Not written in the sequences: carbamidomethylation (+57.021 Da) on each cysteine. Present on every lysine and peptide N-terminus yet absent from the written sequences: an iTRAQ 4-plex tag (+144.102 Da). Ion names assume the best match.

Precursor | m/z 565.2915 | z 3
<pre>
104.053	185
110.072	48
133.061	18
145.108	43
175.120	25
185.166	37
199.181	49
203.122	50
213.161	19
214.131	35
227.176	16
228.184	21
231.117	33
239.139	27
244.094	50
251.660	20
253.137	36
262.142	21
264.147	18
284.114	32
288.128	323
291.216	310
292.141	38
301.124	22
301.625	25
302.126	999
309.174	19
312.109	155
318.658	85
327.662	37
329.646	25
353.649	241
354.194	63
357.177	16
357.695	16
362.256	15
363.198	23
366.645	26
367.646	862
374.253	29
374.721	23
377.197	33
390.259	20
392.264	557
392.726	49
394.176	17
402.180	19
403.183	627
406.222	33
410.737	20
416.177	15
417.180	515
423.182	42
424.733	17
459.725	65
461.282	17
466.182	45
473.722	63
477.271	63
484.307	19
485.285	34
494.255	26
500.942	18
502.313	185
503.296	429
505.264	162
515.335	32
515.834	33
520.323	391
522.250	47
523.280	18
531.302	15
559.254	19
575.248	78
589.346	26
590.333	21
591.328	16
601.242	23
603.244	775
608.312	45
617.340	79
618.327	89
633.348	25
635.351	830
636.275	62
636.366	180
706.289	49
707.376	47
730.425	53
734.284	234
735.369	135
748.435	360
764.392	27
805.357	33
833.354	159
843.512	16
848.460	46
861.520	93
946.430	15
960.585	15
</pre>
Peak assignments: y1+ +K at 291.216 | y2+ +T at 392.264 | y3+ +Q at 520.323 | y4+ +D at 635.351 | y5+ +L at 748.435 | y5++ at 374.721 | y6+ +I at 861.520 | y7+ +V at 960.585 | b1+ +S(ph) at 312.109 | b3+ +PG at 466.182 | b4+ +H at 603.244 | b4++ at 302.126 | b5+ +M at 734.284 | b5++ at 367.646 | b6+ +V at 833.354 | b6++ at 417.180 | b7+ +I at 946.430 | b7++ at 473.722 | y2-H2O+ at 374.253 | y3-H2O+ at 502.313 | y3-NH3+ at 503.296 | y3-H2O++ at 251.660 | y4-H2O+ at 617.340 | y4-NH3+ at 618.327 | y4-H2O++ at 309.174 | y5-H2O+ at 730.425 | y6-H2O+ at 843.512 | b4-H3PO4+ at 505.264 | b4-H3PO4++ at 253.137 | b5-H3PO4++ at 318.658 | b6-H3PO4+ at 735.369 | b7-H3PO4+ at 848.460 | b7-H3PO4++ at 424.733 | a1+ at 284.114 | a4+ at 575.248 | a5+ at 706.289 | a6+ at 805.357 | VI-CO internal at 185.166 | IL-CO internal at 199.181 | MV-CO internal at 203.122 | VI internal at 213.161 | IL internal at 227.176 | MV internal at 231.117 | DQ internal at 244.094 | PGH internal at 292.141 | LDQ internal at 357.177 | PGHM internal at 423.182 | PGHMV internal at 522.250 | immonium M at 104.053 | immonium H at 110.072 | whole tag at 145.108
Likeliest peptide: S(ph)PGHMVILDQTK
Reliability: confident
Alternative assignments: nothing close
Modifications: phosphorylation on S1
Formula: C65[13C]6H121N18[15N]2O23PS
Calculated monoisotopic mass: 1692.8514 Da
Error: +0.8 ppm
Intensity explained: 77%
Cleavages seen: 10 of 11
Protein: SAFB-like transcription modulator (SLTM, Q9NWH9)
Protein positions: 553-564
Protein's organism: Homo sapiens

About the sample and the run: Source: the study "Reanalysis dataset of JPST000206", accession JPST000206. Species sampled: Homo sapiens. IMAC phosphopeptide enrichment, iTRAQ labelling (metastatic 116/117, parent 114/115), SCX fractionation, reversed-phase LC-MS/MS on LTQ Orbitrap Velos with HCD or CID fragmentation. Experimental condition: strain: HCT116; material: cells; extract: IMAC phosphopeptide enrichment; itraq mix: metastatic clone (116, 117) and non-metastatic parent clone (114, 115). Protease: trypsin. The spectra were recorded on LTQ Orbitrap Velos.